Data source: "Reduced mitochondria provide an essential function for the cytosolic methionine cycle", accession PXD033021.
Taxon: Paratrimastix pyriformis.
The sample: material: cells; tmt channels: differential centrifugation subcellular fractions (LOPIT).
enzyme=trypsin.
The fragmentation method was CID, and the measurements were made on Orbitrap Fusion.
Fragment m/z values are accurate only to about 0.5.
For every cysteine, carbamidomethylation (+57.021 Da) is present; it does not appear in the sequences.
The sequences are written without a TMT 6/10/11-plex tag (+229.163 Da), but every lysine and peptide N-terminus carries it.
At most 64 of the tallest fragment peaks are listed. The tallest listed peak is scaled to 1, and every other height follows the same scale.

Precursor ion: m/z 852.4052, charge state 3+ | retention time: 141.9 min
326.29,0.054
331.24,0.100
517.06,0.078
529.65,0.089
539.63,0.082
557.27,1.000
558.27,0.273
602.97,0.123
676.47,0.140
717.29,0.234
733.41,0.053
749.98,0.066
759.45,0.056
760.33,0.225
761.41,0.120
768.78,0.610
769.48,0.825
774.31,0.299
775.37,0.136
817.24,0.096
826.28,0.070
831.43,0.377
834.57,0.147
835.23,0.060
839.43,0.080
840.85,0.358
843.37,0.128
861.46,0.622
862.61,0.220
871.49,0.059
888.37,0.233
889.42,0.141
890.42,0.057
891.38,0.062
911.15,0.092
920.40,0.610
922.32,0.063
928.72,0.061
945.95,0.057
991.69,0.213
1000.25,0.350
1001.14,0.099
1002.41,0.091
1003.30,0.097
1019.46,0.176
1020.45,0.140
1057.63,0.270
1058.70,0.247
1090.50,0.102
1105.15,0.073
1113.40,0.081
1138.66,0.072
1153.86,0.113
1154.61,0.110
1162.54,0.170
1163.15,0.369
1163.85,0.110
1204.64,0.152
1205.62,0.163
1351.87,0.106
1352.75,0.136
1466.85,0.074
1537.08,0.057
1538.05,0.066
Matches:
1. TADGWTPVFFNAMNGCPEVGR (99%)
Mods: only the fixed ones; Calculated mass: 2554.1936 Da; Matched intensity: 63%; Cleavages seen: 12 of 20; From protein: B30.2/SPRY domain-containing protein (PAPYR_9781, A0ABQ8UBA0); Organism: Paratrimastix pyriformis; Measured neutral mass: 2554.194 Da
Assignments: {"y3 or b1": 331.24, "y5": 557.27, "y5 iso1": 558.27, "y11(2+) or b9(2+)": 602.97, "y12(2+) or b10(2+)": 676.47, "y6": 717.29, "b11(2+)": 733.41, "y13(2+)": 749.98, "b5": 760.33, "b5 iso1": 761.41, "b12(2+)": 768.78, "y7": 774.31, "y7 iso1": 775.37, "b13(2+)": 834.57, "b6-H2O": 843.37, "b6": 861.46, "b6 iso1": 862.61, "y8-NH3": 871.49, "y8": 888.37, "y8 iso1": 889.42, "b14(2+)": 891.38, "b15-H2O(2+)": 911.15, "b15(2+)": 920.40, "y17(2+)": 991.69, "b16(2+)": 1000.25, "y9-NH3": 1002.41, "y9": 1019.46, "y9 iso1": 1020.45, "b8": 1057.63, "y10": 1090.50, "y20(2+) or b18(2+)": 1113.40, "b19(2+)": 1162.54, "b9": 1204.64}